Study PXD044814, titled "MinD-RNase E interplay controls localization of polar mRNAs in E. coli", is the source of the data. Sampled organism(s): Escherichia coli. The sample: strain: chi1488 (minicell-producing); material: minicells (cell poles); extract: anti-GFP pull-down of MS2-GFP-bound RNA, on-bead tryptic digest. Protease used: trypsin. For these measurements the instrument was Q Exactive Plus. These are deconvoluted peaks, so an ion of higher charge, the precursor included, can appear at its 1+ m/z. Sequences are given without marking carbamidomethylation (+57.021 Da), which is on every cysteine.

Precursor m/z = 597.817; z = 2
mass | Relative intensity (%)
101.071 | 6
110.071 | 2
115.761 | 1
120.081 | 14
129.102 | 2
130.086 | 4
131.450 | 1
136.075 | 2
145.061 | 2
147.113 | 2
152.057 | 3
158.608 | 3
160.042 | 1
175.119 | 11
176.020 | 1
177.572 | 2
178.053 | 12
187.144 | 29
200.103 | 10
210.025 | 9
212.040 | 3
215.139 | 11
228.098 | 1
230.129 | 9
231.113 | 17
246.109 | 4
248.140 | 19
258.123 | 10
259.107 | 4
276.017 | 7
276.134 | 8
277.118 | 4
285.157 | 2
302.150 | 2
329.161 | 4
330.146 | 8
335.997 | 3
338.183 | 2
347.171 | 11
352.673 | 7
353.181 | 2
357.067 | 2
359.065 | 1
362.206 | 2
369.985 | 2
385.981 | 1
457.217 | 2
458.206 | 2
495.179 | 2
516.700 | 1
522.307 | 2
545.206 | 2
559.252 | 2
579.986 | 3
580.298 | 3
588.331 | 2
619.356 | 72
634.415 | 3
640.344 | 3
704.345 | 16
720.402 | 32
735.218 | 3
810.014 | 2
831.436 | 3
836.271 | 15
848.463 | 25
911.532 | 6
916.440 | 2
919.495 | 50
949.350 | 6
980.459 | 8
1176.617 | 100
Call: QFAQTPALYR [0.99]
Theoretical neutral mass: 1193.6193 Da; Explained intensity: 47%; Species: Escherichia coli; Measured neutral mass: 1193.619 Da; Order taken from the database: Q1-F2, A7-L8
Peaks accounted for: 101.071 [a(1)]; 120.081 [imm F]; 136.075 [imm Y]; 175.119 [y(1)]; 200.103 [AQ internal]; 248.140 [a(2)]; 258.123 [b(2)-H2O]; 259.107 [b(2)-NH3]; 276.134 [b(2)]; 329.161 [b(3)-H2O]; 330.146 [b(3)-NH3]; 338.183 [y(2)]; 347.171 [b(3)]; 457.217 [b(4)-H2O]; 458.206 [b(4)-NH3]; 522.307 [y(4)]; 559.252 [b(5)-NH3]; 619.356 [y(5)]; 720.402 [y(6)]; 831.436 [y(7)-NH3]; 848.463 [y(7)]; 919.495 [y(8)]